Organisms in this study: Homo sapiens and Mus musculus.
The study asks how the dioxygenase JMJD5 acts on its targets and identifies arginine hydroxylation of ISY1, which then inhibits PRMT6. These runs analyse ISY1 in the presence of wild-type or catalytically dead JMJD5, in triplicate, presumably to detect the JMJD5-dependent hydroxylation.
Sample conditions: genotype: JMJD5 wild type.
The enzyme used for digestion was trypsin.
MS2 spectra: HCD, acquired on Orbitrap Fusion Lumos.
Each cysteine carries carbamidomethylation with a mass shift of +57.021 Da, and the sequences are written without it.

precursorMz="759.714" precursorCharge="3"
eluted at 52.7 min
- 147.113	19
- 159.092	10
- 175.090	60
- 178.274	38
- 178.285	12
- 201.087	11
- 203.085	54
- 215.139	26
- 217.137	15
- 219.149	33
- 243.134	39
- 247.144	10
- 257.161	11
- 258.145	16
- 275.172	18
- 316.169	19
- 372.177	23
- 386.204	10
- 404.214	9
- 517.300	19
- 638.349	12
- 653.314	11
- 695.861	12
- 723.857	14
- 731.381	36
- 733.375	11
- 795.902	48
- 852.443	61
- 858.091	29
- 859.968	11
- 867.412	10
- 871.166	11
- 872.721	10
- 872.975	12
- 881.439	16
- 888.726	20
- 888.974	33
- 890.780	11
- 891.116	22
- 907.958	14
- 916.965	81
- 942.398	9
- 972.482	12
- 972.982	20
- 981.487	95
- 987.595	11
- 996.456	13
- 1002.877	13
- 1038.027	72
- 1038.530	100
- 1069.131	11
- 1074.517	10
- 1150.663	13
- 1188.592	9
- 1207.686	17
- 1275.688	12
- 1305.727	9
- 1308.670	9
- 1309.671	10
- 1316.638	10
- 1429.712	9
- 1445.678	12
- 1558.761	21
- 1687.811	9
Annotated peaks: 147.113 is y1, 275.172 is y2, 404.214 is y3, 517.300 is y4, 733.375 is y6, 1275.688 is y11, 638.349 is y11²⁺, 695.861 is y12²⁺, 731.381 is y13²⁺, 795.902 is y14²⁺, 852.443 is y15²⁺, 916.965 is y16²⁺, 981.487 is y17²⁺, 1038.027 is y18²⁺, 203.085 is b2, 316.169 is b3, 257.161 is y2-H2O, 258.145 is y2-NH3, 386.204 is y3-H2O, 907.958 is y16-H2O²⁺, 972.482 is y17-H2O²⁺, 972.982 is y17-NH3²⁺, 175.090 is a2, 201.087 is int EA, 215.139 is int TL, 243.134 is int LE, 372.177 is int LEE, 1038.530 is y18²⁺ M+1
Top candidate: AMLEELEADTARTLTDIEQK (99%)
Modifications: none; Molecular formula: C95H161N25O37S; Monoisotopic mass: 2276.1206 Da; Matched intensity: 64%; Cleavages seen: 13 of 19; Order not fixed by the main ion series: A1-M2, T10-L14, T15-D16